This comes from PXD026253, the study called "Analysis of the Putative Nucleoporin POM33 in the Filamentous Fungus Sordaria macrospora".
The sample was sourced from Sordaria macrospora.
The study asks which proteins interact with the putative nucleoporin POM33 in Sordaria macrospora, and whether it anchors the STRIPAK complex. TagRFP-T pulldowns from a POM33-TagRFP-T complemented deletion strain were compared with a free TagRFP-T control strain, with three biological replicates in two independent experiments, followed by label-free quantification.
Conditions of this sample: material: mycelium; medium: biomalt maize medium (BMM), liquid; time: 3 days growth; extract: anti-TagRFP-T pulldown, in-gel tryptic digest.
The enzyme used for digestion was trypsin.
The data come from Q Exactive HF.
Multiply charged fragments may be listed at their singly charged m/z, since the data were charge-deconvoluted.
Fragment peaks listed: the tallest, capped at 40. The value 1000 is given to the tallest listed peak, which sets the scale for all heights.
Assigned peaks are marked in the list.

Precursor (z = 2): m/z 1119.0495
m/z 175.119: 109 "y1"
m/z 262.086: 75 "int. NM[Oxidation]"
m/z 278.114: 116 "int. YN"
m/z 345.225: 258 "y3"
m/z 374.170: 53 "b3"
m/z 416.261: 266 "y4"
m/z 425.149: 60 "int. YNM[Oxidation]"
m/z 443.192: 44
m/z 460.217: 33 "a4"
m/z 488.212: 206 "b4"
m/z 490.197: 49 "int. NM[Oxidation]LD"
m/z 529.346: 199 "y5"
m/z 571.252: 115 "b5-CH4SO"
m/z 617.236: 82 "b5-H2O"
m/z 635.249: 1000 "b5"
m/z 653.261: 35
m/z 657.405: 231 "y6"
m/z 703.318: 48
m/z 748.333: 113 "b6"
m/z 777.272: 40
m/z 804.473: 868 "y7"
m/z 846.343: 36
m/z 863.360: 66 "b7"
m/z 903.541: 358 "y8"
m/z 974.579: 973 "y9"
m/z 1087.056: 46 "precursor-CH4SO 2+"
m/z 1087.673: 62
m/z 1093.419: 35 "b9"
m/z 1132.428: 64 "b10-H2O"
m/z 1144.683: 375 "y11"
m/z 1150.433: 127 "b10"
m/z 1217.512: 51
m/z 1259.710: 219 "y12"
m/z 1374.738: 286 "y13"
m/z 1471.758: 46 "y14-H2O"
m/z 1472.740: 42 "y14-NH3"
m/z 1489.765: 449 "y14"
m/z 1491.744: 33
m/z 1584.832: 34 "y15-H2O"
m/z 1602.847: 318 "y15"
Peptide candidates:
#1 [Gln->pyro-Glu]-QVYNM[Oxidation]LDDDGIAVFQLAGLR, probability 99%
PTMs: cyclisation to pyroglutamate on the N-terminus and oxidation on M5
Calculated mass: 2236.0834 Da
Precursor error: +0.5 ppm
Bonds covered: 16 of 19
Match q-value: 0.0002
Protein: sphingolipid C(9)-methyltransferase (SMACR_02133, A0A8S8ZW78)
Residues: 354-373
Species: Sordaria macrospora
Measured neutral mass: 2236.084 Da